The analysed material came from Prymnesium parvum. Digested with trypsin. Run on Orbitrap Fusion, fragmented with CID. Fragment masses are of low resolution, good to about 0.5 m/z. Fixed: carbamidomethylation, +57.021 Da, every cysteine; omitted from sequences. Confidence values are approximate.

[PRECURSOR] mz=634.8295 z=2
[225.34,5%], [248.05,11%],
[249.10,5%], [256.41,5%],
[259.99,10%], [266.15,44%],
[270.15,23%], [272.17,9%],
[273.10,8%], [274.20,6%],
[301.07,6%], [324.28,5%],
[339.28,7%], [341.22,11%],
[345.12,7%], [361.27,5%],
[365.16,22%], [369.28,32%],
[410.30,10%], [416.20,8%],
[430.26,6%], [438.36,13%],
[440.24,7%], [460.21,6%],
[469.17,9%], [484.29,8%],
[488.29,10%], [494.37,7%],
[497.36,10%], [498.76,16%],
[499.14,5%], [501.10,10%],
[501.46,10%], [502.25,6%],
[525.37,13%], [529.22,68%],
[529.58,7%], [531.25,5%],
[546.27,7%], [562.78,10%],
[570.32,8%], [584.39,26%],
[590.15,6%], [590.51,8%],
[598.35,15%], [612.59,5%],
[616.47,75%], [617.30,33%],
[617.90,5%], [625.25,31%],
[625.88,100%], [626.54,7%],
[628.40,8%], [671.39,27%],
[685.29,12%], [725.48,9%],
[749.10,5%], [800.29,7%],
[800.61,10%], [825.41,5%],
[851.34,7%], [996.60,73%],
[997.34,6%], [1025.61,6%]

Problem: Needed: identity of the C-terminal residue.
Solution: Arginine, R.

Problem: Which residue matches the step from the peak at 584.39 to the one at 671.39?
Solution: The gap amounts to 87.00; the matching residue is serine (S) at residue mass 87.03.

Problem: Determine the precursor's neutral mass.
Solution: In daltons, 1267.644, from (m/z − 1.00728) × 2.

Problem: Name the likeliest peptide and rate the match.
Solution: GSQPVESPAQIR, 0.99

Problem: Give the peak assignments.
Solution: y2-H2O = 270.15; y3 = 416.20; b5 = 469.17; y9^2 = 498.76; y10^2 = 562.78; a6 = 570.32; y5 = 584.39; b6 = 598.35; p-H2O^2 = 625.88; y6 = 671.39; b7 = 685.29; y7 = 800.61; a9 = 825.41; y9 = 996.60

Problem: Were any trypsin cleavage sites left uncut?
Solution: It has none.

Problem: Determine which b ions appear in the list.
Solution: b5, b6 and b7.

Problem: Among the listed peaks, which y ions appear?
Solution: y3, y5, y6, y7, y9 and y10.